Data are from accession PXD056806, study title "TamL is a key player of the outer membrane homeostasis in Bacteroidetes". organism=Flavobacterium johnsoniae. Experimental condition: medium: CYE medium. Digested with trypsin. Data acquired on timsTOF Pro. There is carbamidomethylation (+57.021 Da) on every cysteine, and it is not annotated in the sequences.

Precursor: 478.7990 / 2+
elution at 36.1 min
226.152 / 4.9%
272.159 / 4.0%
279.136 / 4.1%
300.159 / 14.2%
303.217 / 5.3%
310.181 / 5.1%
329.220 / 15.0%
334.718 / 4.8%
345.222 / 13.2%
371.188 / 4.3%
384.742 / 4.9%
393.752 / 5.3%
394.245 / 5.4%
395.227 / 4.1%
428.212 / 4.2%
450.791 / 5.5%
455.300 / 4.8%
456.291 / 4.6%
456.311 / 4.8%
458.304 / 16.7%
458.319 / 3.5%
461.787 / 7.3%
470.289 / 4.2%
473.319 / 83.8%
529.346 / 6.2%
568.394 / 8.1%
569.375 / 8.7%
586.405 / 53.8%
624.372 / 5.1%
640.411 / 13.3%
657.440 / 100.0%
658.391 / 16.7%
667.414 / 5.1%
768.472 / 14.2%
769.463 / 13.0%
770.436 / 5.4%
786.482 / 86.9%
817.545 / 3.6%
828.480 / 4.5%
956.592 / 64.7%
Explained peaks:
303.217 y2 +RK
473.319 y4 +GL
586.405 y5 +L
657.440 y6 +A
329.220 y6^2
786.482 y7 +E
393.752 y7^2
300.159 b3 +GLE
371.188 b4 +A
456.291 y4-NH3
569.375 y5-NH3
640.411 y6-NH3
768.472 y7-H2O
769.463 y7-NH3
384.742 y7-H2O^2
272.159 a3
470.289 p-NH3^2
956.592 p
Assignment: GLEALGLRK (0.99)
Calculated mass: 955.5815 Da
Precursor error: +2.1 ppm
Matched intensity: 78%
Bond coverage: 5 of 8
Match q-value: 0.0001
Protein match: Large ribosomal subunit protein uL30 (rpmD, A5FN03)
Measured neutral mass: 955.583 Da
Order not shown by the fragments: G1-L2, G6-L7, R8-K9